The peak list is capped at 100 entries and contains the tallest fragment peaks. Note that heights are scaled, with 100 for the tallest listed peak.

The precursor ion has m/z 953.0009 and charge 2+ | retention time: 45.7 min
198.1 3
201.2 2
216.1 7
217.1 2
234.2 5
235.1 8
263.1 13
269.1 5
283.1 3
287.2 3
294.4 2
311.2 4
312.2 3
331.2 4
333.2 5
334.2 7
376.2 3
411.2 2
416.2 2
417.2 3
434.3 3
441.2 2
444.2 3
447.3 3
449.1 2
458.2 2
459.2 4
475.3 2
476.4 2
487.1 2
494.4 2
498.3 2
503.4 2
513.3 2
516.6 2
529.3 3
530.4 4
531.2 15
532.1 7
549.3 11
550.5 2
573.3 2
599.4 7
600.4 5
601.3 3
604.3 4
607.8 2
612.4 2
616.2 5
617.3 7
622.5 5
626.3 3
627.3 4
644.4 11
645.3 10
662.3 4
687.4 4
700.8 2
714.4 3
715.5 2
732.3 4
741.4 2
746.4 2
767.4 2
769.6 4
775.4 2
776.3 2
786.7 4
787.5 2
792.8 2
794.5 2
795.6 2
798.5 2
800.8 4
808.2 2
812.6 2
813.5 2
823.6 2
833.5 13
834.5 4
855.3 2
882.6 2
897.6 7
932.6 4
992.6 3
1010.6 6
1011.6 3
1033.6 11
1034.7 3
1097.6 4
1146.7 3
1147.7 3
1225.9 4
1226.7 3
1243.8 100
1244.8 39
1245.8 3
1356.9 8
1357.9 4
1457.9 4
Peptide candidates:
1. DFANTLPITVTQEQISK	firm
Modifications: none
Share of listed intensity explained: 54%
Source protein: Fibronectin type III domain protein (Ccel_0277, B8I584)
Location: 195-211
Organism: Ruminiclostridium cellulolyticum
Neutral mass: 1903.987 Da
Stretches of unproven order: D1-F2, T11-Q12, Q14-I15, S16-K17
What each peak is: 1243.8 is y(11); 1244.8 is y(11)+i; 531.2 is b(5)-H2O; 263.1 is b(2); 833.5 is y(7); 549.3 is b(5); 644.4 is b(6)-H2O; 1033.6 is y(9); 235.1 is a(2); 1356.9 is y(12); 334.2 is b(3); 532.1 is b(5)-H2O+i; 234.2 is y(2); 1357.9 is y(12)+i; 1457.9 is y(13); 604.3 is y(5); 662.3 is b(6); 932.6 is y(8); 834.5 is y(7)+i; 1146.7 is y(10); 1034.7 is y(9)+i; 741.4 is b(7)-H2O; 475.3 is y(4); 550.5 is b(5)+i

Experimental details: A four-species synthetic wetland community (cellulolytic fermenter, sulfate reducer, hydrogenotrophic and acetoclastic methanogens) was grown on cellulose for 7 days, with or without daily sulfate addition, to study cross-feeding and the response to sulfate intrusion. Digestion: trypsin. Which instrument and fragmentation? LTQ Orbitrap Elite and HCD. Fragment masses are of low resolution, good to about 0.5 m/z.